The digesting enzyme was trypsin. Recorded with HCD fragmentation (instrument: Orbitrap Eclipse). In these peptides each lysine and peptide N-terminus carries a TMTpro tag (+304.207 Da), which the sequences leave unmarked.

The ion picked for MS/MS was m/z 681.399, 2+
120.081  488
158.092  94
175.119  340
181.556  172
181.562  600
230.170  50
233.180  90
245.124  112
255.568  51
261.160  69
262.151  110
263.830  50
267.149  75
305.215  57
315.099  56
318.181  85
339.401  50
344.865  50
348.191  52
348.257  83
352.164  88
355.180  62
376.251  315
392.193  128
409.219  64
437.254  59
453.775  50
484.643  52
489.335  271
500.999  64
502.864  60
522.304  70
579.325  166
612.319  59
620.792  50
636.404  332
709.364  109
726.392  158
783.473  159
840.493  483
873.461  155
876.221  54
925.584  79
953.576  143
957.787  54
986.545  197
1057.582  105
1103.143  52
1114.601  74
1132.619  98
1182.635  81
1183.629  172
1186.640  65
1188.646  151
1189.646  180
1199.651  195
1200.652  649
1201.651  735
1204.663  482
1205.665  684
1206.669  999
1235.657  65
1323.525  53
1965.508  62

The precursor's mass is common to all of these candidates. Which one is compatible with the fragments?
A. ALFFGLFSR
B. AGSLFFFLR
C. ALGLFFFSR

Option A. Matched b and y fragment ions: 14 for A, 3 for B and 8 for C.

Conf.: firm, 99%
Assigned peaks: {"120.081": "imm(F)", "158.092": "y1-NH3", "175.119": "y1", "245.124": "y2-NH3", "262.151": "y2", "305.215": "intact tag", "318.181": "int(FGL)", "348.191": "int(LFS)", "348.257": "a1", "352.164": "int(FFG)", "376.251": "b1", "392.193": "y3-NH3", "409.219": "y3", "489.335": "b2", "522.304": "y4", "579.325": "y5", "636.404": "b3", "709.364": "y6-NH3", "726.392": "y6", "783.473": "b4", "840.493": "b5", "873.461": "y7", "925.584": "a6", "953.576": "b6", "986.545": "y8"}